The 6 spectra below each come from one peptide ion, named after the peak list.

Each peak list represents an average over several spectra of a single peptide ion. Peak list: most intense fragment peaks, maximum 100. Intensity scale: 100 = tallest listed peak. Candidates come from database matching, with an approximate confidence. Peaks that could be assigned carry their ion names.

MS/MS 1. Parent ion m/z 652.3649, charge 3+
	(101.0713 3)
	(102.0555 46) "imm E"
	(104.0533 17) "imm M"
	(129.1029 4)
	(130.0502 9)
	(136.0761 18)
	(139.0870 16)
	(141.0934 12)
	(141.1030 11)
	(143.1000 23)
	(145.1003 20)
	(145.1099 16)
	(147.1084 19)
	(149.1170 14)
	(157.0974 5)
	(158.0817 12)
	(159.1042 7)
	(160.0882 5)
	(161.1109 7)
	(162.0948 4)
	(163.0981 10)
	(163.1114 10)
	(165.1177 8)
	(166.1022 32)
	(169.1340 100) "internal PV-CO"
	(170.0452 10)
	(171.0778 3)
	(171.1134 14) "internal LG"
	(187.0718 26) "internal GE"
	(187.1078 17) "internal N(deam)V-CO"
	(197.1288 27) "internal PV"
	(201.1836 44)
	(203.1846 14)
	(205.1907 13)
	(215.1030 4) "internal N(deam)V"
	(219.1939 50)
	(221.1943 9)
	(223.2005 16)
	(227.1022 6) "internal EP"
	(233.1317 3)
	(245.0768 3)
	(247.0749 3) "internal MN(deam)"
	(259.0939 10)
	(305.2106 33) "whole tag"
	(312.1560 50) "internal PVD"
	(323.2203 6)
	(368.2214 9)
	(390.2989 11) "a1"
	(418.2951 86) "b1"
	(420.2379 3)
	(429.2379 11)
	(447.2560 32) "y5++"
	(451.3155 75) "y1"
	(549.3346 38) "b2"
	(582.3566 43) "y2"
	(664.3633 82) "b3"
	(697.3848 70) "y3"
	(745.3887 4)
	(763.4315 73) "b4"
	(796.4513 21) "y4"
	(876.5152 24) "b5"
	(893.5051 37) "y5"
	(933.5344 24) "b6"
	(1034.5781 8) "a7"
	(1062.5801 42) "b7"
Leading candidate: (itraq8)-IMN(deam)VLGEPVDMK(itraq8)
Assignment confidence: 99%
Theoretical neutral mass: 1954.0729 Da

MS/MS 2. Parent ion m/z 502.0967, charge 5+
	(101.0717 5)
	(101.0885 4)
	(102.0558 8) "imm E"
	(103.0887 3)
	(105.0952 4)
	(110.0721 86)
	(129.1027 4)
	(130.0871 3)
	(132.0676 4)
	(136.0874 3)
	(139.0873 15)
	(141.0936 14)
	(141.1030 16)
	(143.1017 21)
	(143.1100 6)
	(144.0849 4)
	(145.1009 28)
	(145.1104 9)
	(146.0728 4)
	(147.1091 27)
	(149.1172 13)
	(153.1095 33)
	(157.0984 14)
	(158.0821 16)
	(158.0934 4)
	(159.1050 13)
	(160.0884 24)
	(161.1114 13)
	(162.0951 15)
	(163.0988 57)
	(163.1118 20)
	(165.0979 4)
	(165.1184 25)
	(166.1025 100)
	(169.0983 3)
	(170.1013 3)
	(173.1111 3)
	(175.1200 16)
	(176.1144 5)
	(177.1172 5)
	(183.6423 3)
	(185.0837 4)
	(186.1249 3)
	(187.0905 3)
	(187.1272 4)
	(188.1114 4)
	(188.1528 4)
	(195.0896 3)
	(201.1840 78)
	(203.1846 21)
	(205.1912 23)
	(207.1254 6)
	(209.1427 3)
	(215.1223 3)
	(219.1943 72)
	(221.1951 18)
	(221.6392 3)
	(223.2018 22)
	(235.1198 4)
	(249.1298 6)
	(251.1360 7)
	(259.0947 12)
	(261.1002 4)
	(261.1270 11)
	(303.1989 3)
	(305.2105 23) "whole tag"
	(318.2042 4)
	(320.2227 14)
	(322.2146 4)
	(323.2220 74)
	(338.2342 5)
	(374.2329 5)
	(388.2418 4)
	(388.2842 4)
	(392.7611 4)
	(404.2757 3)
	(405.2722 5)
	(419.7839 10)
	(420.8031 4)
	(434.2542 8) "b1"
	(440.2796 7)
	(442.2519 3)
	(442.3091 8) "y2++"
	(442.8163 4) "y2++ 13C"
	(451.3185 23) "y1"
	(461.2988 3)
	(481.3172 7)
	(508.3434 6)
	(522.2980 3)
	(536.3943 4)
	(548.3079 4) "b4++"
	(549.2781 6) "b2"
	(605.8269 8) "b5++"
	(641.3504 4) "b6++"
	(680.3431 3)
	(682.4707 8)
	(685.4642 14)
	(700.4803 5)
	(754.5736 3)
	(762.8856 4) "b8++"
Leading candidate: (itraq8)-EDNK(itraq8)DAENVK(itraq8)K(itraq8)
Assignment confidence: 90%
Theoretical neutral mass: 2505.4473 Da

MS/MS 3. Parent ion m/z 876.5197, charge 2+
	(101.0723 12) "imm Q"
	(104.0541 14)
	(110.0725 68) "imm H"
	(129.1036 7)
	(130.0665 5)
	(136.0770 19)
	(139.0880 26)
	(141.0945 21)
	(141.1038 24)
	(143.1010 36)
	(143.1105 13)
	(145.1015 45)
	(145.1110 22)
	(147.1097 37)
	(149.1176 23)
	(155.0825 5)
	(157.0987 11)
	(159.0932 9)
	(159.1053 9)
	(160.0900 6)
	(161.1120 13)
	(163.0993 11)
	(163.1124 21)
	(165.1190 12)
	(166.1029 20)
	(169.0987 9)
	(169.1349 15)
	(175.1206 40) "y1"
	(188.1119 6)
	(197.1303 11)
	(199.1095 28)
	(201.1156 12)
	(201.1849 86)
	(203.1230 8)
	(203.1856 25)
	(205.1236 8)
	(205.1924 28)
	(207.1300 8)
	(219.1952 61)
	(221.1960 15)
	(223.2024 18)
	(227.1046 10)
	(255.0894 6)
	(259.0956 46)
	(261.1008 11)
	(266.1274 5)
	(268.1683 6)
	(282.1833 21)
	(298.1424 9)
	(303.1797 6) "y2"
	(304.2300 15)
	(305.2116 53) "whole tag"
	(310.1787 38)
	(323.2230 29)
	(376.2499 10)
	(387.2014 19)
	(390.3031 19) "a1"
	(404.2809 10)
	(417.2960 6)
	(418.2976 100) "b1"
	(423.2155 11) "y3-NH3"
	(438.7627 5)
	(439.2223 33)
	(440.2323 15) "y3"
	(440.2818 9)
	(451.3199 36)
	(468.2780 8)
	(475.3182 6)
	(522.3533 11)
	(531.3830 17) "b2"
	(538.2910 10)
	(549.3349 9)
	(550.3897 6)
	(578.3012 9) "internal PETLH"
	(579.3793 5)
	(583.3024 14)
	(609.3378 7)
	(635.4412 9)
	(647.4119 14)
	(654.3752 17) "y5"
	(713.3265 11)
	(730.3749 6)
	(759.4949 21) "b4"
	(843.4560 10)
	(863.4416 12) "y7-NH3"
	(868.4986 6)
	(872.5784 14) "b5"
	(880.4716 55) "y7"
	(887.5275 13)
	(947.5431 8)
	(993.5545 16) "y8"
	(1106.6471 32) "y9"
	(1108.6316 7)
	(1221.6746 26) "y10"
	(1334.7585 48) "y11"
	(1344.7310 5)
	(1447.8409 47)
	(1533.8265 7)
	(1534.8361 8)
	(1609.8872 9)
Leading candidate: (itraq8)-ILDIIPETLHQR
Assignment confidence: 99%
Theoretical neutral mass: 1751.0248 Da

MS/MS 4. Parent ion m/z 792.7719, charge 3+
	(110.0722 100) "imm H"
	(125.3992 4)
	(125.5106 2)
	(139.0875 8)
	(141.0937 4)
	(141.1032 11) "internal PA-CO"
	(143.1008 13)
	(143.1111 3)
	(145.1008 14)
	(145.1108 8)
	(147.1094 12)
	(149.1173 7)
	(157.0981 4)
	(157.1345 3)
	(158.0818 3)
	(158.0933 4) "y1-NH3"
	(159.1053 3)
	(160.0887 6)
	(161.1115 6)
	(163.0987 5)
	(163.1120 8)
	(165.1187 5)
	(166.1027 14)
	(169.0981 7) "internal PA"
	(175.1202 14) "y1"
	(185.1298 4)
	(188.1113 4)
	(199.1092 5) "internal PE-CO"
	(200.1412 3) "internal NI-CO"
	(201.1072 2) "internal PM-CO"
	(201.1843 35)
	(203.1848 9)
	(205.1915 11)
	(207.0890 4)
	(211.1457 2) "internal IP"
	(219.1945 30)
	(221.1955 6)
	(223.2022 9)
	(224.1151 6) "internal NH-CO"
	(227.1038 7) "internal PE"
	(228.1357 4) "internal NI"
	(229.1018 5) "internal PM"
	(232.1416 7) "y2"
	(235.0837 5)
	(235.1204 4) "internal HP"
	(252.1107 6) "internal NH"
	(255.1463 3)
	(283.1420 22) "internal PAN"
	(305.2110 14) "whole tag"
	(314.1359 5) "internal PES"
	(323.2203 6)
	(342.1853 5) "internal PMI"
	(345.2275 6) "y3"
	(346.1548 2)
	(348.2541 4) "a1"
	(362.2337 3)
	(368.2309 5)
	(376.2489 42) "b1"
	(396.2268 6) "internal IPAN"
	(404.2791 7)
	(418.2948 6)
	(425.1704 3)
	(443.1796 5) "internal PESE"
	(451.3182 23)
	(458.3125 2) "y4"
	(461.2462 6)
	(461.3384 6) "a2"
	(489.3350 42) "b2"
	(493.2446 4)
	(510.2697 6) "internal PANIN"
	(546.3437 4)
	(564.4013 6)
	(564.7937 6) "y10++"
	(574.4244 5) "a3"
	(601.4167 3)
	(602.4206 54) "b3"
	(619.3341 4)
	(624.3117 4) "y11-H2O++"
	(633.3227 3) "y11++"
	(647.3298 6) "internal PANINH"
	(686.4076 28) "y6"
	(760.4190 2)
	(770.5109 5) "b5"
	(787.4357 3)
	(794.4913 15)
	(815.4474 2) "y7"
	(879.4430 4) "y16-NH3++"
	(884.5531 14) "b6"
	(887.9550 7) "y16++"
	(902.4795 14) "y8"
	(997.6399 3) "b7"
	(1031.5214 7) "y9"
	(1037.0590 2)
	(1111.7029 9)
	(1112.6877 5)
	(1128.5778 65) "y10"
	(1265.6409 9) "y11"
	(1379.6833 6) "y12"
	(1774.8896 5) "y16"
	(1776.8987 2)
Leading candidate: (itraq8)-AIIPANINHPESEPMIIGR
Assignment confidence: 99%
Theoretical neutral mass: 2375.2938 Da

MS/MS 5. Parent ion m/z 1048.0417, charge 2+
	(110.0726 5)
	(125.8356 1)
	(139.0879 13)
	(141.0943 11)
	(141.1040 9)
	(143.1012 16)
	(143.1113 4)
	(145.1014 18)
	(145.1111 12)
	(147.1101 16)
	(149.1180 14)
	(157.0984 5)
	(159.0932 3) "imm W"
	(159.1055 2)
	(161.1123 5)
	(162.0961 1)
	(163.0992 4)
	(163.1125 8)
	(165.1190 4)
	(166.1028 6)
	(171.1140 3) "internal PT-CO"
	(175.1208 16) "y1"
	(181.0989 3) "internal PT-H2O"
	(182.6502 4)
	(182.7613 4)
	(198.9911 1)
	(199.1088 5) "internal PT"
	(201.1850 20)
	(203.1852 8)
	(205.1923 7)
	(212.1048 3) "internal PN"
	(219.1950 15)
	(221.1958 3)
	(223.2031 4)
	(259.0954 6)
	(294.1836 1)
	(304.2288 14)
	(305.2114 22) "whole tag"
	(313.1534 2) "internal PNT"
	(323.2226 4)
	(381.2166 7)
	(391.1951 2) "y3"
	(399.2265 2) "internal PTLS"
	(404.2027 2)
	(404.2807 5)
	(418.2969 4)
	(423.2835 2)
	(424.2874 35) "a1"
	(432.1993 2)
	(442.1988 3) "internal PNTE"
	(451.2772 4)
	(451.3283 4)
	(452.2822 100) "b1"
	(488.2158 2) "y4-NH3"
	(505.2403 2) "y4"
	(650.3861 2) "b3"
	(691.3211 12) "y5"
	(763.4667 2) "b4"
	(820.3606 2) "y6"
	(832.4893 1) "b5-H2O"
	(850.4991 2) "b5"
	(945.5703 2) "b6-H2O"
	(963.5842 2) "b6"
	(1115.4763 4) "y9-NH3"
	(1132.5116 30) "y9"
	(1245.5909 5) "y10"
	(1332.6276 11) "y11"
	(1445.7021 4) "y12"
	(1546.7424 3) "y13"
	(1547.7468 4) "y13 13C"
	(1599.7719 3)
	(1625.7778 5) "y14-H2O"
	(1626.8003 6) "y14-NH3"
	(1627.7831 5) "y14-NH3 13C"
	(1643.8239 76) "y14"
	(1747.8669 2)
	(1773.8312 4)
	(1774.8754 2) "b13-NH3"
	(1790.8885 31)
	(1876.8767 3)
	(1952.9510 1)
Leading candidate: (itraq8)-FPTLSLPNTEWNSER
Assignment confidence: 99%
Theoretical neutral mass: 2094.0689 Da

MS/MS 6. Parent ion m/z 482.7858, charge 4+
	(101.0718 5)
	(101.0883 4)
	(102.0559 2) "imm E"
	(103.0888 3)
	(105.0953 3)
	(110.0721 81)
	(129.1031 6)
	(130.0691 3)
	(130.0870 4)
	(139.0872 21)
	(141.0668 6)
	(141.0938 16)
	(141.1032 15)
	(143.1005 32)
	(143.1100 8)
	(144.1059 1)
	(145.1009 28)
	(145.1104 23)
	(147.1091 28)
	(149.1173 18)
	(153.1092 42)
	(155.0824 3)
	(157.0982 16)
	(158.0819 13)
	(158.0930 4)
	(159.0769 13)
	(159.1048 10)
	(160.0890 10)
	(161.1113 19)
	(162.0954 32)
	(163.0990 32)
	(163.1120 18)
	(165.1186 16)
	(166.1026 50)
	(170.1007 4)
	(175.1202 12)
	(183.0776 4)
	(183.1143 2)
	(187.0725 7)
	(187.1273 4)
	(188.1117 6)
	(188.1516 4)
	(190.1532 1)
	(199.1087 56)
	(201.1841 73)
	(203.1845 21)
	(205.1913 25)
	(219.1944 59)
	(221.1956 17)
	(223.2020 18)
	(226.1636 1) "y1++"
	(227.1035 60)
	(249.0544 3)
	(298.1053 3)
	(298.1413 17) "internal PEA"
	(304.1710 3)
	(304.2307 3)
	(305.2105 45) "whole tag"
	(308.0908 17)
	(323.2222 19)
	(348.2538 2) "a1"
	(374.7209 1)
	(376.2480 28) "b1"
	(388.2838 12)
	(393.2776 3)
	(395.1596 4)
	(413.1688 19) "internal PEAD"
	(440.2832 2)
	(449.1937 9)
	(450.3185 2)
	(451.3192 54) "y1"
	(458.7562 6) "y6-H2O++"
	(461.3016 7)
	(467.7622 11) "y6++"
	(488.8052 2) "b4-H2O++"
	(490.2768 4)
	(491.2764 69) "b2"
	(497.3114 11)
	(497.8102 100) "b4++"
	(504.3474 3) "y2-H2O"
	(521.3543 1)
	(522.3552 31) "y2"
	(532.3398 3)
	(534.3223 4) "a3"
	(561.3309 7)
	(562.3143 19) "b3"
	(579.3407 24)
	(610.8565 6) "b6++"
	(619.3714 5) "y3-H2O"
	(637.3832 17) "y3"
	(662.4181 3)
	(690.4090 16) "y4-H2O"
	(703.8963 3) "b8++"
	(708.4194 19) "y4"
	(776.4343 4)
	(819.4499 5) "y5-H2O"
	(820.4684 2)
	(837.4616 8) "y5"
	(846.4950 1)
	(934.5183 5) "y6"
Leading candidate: (itraq8)-ADAK(itraq8)PEADAK(itraq8)
Assignment confidence: 99%
Theoretical neutral mass: 1927.1143 Da

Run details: Sample from Escherichia coli. Dissociation method: HCD.